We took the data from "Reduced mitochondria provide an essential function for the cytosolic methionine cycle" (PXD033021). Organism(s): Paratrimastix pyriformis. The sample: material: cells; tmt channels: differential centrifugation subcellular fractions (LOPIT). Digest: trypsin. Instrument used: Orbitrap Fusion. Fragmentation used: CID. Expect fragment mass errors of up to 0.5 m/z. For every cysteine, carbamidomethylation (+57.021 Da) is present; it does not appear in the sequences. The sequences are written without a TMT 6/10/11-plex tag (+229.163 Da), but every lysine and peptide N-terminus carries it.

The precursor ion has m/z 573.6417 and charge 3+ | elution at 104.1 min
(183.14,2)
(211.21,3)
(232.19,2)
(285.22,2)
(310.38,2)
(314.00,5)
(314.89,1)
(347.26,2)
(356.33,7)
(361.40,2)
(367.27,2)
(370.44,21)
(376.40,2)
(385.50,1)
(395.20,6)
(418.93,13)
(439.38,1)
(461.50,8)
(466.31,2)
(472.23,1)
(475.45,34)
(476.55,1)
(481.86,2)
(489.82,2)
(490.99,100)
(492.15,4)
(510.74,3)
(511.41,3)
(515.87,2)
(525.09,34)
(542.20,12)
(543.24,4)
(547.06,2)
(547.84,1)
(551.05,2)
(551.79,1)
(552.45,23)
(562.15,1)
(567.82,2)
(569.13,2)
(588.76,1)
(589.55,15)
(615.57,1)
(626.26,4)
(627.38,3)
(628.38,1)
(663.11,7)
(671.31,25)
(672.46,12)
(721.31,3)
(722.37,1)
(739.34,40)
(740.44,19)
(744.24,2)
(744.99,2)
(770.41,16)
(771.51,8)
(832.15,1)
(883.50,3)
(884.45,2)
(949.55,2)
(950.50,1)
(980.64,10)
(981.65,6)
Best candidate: HSN[Deamidated]GLPLVEFYGR (confidence 95%)
Theoretical neutral mass: 1717.8991 Da; Precursor error: +2.4 ppm; Share of listed intensity explained: 79%; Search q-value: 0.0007; From protein: Molybdenum cofactor sulfurase (PAPYR_1951, A0ABQ8USH1); Protein's organism: Paratrimastix pyriformis; Neutral mass: 1717.903 Da
Fragment matches:
ion	m/z
y2	232.19
b5++	370.44
y3	395.20
b6++	418.93
b7++	475.45
y8++	490.99
b8++	525.09
y4	542.20
y4 13C	543.24
b9++	589.55
b4	626.26
b10++	663.11
y5	671.31
y5 13C	672.46
b5-H2O	721.31
b5-H2O 13C	722.37
b5	739.34
b5 13C	740.44
y6	770.41
y6 13C	771.51
y7	883.50
y7 13C	884.45
b7	949.55
b7 13C	950.50
y8	980.64
y8 13C	981.65